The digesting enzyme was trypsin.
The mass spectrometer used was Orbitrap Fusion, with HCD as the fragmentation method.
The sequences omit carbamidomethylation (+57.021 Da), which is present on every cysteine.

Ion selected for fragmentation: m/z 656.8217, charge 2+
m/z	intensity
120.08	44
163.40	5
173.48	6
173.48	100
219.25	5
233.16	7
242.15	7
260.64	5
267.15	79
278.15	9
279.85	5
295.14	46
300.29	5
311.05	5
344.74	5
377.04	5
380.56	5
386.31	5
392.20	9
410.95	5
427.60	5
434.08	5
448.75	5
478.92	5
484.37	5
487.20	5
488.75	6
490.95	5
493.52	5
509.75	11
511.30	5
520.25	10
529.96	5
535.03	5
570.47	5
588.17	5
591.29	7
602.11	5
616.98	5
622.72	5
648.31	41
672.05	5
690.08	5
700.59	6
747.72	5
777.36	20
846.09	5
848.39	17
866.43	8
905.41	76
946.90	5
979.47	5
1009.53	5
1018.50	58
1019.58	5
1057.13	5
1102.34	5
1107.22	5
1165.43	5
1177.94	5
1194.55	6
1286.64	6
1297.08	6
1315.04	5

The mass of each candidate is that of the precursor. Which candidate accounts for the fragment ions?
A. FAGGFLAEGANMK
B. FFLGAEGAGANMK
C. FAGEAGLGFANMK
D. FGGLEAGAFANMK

Answer: B

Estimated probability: 99%
Identified fragments: immonium F 120.08, int(LGA) 242.15, a2 267.15, y2 278.15, b2 295.14, y3 392.20, y11++ 509.75, y5 520.25, y6 591.29, y7 648.31, y8 777.36, y9 848.39, y10 905.41, y11 1018.50